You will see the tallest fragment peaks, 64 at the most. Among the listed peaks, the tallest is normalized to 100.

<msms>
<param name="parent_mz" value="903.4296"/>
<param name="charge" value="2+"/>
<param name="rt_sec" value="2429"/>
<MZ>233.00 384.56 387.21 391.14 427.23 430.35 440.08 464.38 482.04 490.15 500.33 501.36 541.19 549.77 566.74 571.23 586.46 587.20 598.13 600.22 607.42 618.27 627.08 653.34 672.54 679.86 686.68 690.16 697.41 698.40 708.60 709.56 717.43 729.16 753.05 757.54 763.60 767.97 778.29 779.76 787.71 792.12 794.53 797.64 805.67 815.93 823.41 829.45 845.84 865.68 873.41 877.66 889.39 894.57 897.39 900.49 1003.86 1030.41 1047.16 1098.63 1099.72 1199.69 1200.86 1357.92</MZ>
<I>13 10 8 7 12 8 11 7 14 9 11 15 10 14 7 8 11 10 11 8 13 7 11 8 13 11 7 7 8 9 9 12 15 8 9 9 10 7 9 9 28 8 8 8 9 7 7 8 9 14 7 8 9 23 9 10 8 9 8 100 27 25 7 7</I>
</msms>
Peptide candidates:
  TMSESATPHFVQVSER (0.99)
Modifications: none | Molecular formula: C76H120N22O27S | Backbone bonds with an ion: 8 of 15 | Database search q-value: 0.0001 | Observed mass: 1804.845 Da | Residues the ladder does not order: T1-M2, S3-E4, S5-A6, H9-F10, Q12-V13, S14-R16
Peaks accounted for:
391.14  y3
618.27  y5
717.43  y6
501.36  y8++
1098.63  y9
549.77  y9++
1199.69  y10
1357.92  y12
787.71  y14++
233.00  b2
607.42  b6
708.60  b13++
894.57  prec-H2O++
1099.72  y9 M+1
1200.86  y10 M+1

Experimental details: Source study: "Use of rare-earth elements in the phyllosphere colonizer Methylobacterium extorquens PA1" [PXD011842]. Source organism: Methylorubrum extorquens PA1. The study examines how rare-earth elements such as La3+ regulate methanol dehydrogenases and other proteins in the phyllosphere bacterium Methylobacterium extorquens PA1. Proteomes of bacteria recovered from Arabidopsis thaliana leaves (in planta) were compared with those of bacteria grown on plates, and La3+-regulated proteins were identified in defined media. Sample details: strain: PA1; material: bacterial cells; setting: in planta (Arabidopsis thaliana phyllosphere). Cleavage enzyme: trypsin. Instrument: Orbitrap Fusion (fragmentation by HCD). Fragment tolerance: 0.5 m/z.